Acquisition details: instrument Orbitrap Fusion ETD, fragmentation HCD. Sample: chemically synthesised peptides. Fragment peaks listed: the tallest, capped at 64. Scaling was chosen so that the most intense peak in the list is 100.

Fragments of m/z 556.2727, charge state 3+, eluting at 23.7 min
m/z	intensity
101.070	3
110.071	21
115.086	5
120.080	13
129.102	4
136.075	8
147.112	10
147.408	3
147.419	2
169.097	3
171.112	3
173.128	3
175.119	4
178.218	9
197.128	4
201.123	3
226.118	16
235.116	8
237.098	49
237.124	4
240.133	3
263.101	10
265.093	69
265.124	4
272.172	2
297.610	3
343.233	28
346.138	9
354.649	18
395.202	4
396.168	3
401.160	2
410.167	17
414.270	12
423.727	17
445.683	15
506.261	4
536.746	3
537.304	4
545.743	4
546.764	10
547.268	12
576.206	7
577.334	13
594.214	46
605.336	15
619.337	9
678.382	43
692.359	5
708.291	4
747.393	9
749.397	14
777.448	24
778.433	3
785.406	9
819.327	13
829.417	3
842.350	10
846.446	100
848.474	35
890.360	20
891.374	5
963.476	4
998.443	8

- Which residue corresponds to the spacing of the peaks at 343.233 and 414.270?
  The interval measures 71.037 and matches alanine (A), residue mass 71.037.

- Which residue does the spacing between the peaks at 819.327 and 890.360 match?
  It works out to 71.033, which fits alanine (A) (residue mass 71.037).

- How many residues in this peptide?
  Peptide length = 15 residues.

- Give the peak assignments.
  147.112 -> y1 +K, 343.233 -> y3 +PV, 414.270 -> y4 +A, 577.334 -> y5 +Y, 678.382 -> y6 +T, 777.448 -> y7 +V, 848.474 -> y8 +A, 537.304 -> y10(2+) +PQ, 235.116 -> b2 +PH, 594.214 -> b5 +DED, 297.610 -> b5(2+), 346.138 -> b6(2+) +P, 819.327 -> b7 +Q, 410.167 -> b7(2+), 890.360 -> b8 +A, 445.683 -> b8(2+), 545.743 -> b10(2+) +VT, 129.102 -> y1-H2O, 576.206 -> b5-H2O, 401.160 -> b7-H2O(2+), 169.097 -> internal-AP, 171.112 -> internal-AV, 173.128 -> internal-VT-CO, 197.128 -> internal-PV, 201.123 -> internal-VT, 226.118 -> internal-PQ, 101.070 -> imm(Q), 110.071 -> imm(H), 136.075 -> imm(Y), 891.374 -> b8 13C

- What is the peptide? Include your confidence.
  PHDEDPQAVTYAPVK (prob. 0.99)

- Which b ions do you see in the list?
  b2, b5, b6, b7, b8 and b10.

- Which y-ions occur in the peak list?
  y1, y3, y4, y5, y6, y7, y8 and y10.

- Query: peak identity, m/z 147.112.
  m/z 147.112 is due to y1, that is, the last residue (K), charge 1+.

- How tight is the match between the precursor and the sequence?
  Theoretical m/z = 556.2739, thus error = -2.1 ppm.